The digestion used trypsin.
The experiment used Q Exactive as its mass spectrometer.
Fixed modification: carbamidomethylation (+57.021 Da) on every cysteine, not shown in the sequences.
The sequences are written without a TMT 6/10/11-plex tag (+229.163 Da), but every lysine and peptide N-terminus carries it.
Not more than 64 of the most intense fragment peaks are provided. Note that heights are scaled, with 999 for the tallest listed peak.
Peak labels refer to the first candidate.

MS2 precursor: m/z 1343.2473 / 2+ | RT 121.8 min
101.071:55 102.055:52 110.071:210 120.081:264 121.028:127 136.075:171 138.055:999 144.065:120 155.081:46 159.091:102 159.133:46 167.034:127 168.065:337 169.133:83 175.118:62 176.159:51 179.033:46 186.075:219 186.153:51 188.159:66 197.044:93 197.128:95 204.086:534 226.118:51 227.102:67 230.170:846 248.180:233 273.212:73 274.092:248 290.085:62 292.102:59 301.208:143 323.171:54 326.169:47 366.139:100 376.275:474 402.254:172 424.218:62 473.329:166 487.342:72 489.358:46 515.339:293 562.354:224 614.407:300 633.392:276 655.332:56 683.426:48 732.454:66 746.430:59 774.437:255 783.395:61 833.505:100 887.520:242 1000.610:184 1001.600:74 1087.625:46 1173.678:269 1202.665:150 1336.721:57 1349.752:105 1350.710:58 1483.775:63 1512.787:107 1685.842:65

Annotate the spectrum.
376.275 -> y1+, 562.354 -> y2+, 633.392 -> y3+, 732.454 -> y4+, 833.505 -> y5+, 1173.678 -> y9+, 301.208 -> b1+, 402.254 -> b2+, 515.339 -> b3+, 614.407 -> b4+, 774.437 -> b5+, 887.520 -> b6+, 1000.610 -> b7+, 1087.625 -> b8+, 1202.665 -> b9+, 1512.787 -> b11+, 1001.600 -> y7-H2O+, 273.212 -> a1+, 487.342 -> a3+, 155.081 -> internal-PG, 120.081 -> imm F, 136.075 -> imm Y, 159.091 -> imm W, 230.170 -> tag ion

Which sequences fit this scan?
1. ATLVCLISDFYPGSVTVAWK: 0.90

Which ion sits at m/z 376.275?
m/z 376.275 = y1+; the last residue (K), charge 1+.

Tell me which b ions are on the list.
b1, b2, b3, b4, b5, b6, b7, b8, b9 and b11.